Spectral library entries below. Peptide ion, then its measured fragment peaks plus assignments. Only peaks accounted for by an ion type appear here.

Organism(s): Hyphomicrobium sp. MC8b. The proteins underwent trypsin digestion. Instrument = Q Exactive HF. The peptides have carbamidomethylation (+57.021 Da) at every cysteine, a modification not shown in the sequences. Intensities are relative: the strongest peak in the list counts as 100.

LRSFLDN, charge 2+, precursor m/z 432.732
[
86.10 100 (Imm-L/I),
87.06 15 (Imm-N),
88.04 18 (Imm-D),
112.09 4 (Imm-R-NH3),
116.03 2 (y(1)-NH3),
120.08 12 (Imm-F),
133.06 42 (y(1)),
230.08 4 (y(2)-H2O),
231.06 10 (y(2)-NH3),
248.09 6 (y(2)),
253.17 18 (b(2)-NH3),
270.19 5 (b(2)),
329.23 2 (a(3)),
340.20 2 (b(3)-NH3),
357.22 6 (b(3)),
476.30 15 (a(4)),
504.29 18 (b(4)),
589.38 14 (a(5)),
617.38 6 (b(5)),
732.40 5 (b(6))
]
Reliability: probable

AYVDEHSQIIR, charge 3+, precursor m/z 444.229
[
101.07 5 (Imm-Q),
102.06 2 (Imm-E),
110.07 39 (Imm-H),
112.09 2 (Imm-R-NH3),
136.08 100 (Imm-Y),
158.09 4 (y(1)-NH3),
175.12 19 (y(1)),
187.11 5 (internal-VD-CO),
199.18 19 (internal-II-CO),
207.11 43 (a(2)),
215.10 5 (internal-VD),
216.10 6 (internal-SQ),
227.18 17 (internal-II),
235.11 4 (b(2)),
249.10 6 (internal-EH-H2O),
267.11 6 (internal-EH),
271.18 2 (y(2)-NH3),
288.20 6 (y(2)),
368.22 8 (y(6)-H2O(2+)),
377.22 10 (y(6)(2+)),
382.13 2 (internal-DEH),
401.29 3 (y(3)),
466.24 2 (internal-HSQI),
512.32 2 (y(4)-NH3),
529.35 9 (y(4)),
616.38 34 (y(5)),
753.44 11 (y(6)),
882.48 2 (y(7)),
997.50 6 (y(8))
]
Reliability: secure

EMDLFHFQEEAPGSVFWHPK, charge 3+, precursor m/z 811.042
[
191.12 34 (y(3)(2+)),
224.10 34 (internal-PGS-H2O),
226.12 39 (internal-APG),
226.16 25 (y(2)-H2O),
233.09 29 (a(2)),
242.11 31 (internal-PGS),
244.13 27 (internal-GSV),
244.17 87 (y(2)),
358.11 22 (b(3)-H2O),
381.22 49 (y(3)),
471.21 51 (internal-FWH),
527.77 30 (y(9)(2+)),
755.31 37 (b(6)-H2O),
773.33 33 (b(6)),
900.47 31 (y(7)),
902.38 27 (b(7)-H2O),
920.39 37 (b(7)),
957.49 68 (y(8)),
1030.44 47 (b(8)-H2O),
1048.46 27 (b(8)),
1054.55 100 (y(9)),
1125.58 30 (y(10)),
1159.49 48 (b(9)-H2O),
1177.50 34 (b(9)),
1288.53 27 (b(10)-H2O),
1306.53 42 (b(10)),
1377.58 32 (b(11))
]
Reliability: secure

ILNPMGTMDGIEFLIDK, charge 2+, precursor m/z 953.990
[
147.11 21 (y(1)),
199.18 100 (a(2)),
201.11 37 (internal-PM-CO),
212.10 20 (internal-NP),
227.17 91 (b(2)),
228.13 25 (internal-LN),
229.10 22 (internal-PM),
262.14 59 (y(2)),
277.12 7 (internal-EF),
325.19 7 (internal-LNP),
341.22 26 (b(3)),
343.14 16 (internal-NPM),
375.22 34 (y(3)),
390.20 8 (internal-IEF),
488.31 27 (y(4)),
633.24 21 (internal-PMGTMD),
635.37 33 (y(5)),
764.42 34 (y(6)),
783.88 21 (y(14)(2+)),
934.52 54 (y(8)),
1049.55 47 (y(9)),
1180.59 42 (y(10)),
1281.64 25 (y(11)),
1320.65 8 (y(12)-H2O),
1338.66 77 (y(12)),
1566.75 36 (y(14))
]
Reliability: secure